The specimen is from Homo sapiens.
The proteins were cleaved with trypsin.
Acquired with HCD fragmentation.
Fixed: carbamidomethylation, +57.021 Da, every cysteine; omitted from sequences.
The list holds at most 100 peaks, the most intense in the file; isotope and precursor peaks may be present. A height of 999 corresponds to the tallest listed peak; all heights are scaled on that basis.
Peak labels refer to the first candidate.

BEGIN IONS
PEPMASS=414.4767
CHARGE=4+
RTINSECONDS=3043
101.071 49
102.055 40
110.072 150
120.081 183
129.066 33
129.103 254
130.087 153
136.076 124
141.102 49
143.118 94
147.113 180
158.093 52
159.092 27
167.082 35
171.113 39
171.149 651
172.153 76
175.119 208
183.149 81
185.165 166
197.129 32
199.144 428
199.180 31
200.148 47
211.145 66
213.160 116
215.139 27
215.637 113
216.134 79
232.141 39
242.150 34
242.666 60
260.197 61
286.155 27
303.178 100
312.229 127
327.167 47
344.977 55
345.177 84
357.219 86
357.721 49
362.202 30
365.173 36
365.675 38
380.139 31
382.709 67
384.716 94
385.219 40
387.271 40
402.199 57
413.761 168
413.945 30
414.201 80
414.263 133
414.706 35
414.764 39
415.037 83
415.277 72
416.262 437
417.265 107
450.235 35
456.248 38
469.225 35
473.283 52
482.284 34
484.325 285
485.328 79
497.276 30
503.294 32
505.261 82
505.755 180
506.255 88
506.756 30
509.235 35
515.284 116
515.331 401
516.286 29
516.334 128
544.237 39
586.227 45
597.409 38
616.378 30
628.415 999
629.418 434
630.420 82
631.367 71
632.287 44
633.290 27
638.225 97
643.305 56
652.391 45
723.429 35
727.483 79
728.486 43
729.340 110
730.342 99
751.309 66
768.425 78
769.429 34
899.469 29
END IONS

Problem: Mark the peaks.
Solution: 101.071 -> Imm-Q; 102.055 -> Imm-E; 110.072 -> Imm-H; 129.103 -> y1-H2O; 130.087 -> y1-NH3; 147.113 -> y1; 216.134 -> b2; 260.197 -> y2; 327.167 -> b3-H2O; 345.177 -> b3; 384.716 -> y6++; 385.219 -> y6++ isotope; 450.235 -> y7++; 497.276 -> b5-H2O; 505.261 -> y8-H2O++; 505.755 -> y8-NH3++; 506.255 -> y8-NH3++ isotope; 506.756 -> y8-NH3++ 2nd isotope; 515.284 -> b5; 516.286 -> b5 isotope; 631.367 -> y5; 768.425 -> y6; 769.429 -> y6 isotope; 899.469 -> y7

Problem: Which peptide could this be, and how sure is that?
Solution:
#1 SKEIGLQMHEELLK 0.99